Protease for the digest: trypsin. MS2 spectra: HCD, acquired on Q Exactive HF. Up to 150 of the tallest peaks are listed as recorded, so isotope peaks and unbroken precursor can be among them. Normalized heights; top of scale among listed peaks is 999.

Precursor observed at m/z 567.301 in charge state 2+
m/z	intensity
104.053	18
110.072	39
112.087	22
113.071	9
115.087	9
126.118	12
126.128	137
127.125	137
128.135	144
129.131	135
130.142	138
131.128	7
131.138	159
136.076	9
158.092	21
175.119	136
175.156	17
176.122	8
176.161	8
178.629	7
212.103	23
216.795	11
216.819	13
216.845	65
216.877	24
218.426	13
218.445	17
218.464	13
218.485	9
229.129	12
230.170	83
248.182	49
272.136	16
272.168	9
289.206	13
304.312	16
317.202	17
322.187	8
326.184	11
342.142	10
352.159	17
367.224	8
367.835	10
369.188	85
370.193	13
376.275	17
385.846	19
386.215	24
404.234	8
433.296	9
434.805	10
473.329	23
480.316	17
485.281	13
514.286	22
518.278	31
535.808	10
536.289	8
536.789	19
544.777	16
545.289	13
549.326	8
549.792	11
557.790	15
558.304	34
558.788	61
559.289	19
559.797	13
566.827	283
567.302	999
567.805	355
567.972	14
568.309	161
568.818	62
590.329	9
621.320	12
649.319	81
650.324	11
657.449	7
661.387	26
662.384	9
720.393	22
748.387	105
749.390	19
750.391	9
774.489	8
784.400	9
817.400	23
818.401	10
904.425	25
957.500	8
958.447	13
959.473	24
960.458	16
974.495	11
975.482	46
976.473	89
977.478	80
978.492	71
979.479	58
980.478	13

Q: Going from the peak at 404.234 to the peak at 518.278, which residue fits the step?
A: Between the peaks lies a gap of 114.044, matching asparagine (N), for which the residue mass is 114.043.

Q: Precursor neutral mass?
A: 1132.587 Da = 2 × (m/z − 1.00728).

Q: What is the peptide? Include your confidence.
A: (tmt)-SSNMVPNR 0.99

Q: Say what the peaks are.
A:
567.302  prec++
567.805  prec++ M+1
568.309  prec++ M+2
131.138  tag reporter
128.135  tag reporter
130.142  tag reporter
126.128  tag reporter
127.125  tag reporter
175.119  y1
129.131  tag reporter
748.387  b5
369.188  y3-NH3
230.170  intact tag
649.319  b4
558.788  prec-NH3++
518.278  b3
386.215  y3
817.400  y7
720.393  a5
112.087  imm R-NH3
158.092  y1-NH3
559.289  prec-NH3++ M+1
749.390  b5 M+1
104.053  imm M
317.202  b1
272.136  y2-NH3
370.193  y3-NH3 M+1
289.206  a1
485.281  y4
621.320  a4
126.118  tag reporter
650.324  b4 M+1
818.401  y7 M+1
750.391  b5 M+2
404.234  b2
176.122  y1 M+1